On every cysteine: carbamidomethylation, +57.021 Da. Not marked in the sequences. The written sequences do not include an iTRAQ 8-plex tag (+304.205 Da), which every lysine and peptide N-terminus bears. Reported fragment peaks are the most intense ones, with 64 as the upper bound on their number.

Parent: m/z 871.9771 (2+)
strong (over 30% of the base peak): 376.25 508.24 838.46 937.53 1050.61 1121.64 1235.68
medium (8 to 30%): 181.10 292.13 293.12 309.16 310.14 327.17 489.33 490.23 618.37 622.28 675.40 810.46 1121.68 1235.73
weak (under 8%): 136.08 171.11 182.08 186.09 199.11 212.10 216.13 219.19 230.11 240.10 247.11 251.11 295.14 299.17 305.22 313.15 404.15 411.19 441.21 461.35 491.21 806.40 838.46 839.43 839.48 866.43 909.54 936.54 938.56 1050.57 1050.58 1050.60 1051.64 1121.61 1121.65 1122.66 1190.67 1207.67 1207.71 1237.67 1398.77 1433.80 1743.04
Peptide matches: {"AIEGYVLANPTQY": "firm"}
Mods: only the fixed ones | Molecular formula: C73[13C]7H123N18[15N]O24 | Calculated mass: 1741.9194 Da | Explained intensity: 78% | Bond coverage: 12 of 12
Peak assignments:
- b6, 937.53
- b9, 1235.68
- b5, 838.46
- y4, 508.24
- b7, 1050.61
- b1, 376.25
- y2-NH3, 293.12
- y2-H2O, 292.13
- b3, 618.37
- int. PTQ, 327.17
- b4, 675.40
- int. PTQ-H2O, 309.16
- b2, 489.33
- y2, 310.14
- a5, 810.46
- y5, 622.28
- int. PT-H2O, 181.10
- y4-H2O, 490.23
- imm. Y, 136.08
- int. PT, 199.11
- y4-NH3, 491.21
- int. TQ, 230.11
- b8 isotope, 1122.66
- int. PT-CO, 171.11
- int. NP, 212.10
- y3, 411.19
- b11, 1433.80
- b8, 1121.65
- a9, 1207.71
- int. NPTQ, 441.21
- int. NPT, 313.15
- y1, 182.08
- y7, 806.40
- a2, 461.35
- int. AN, 186.09

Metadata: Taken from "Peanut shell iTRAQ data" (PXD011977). The sample was taken from Arachis hypogaea. Peptides were produced with trypsin as the protease. Instrument for these spectra: TripleTOF 5600.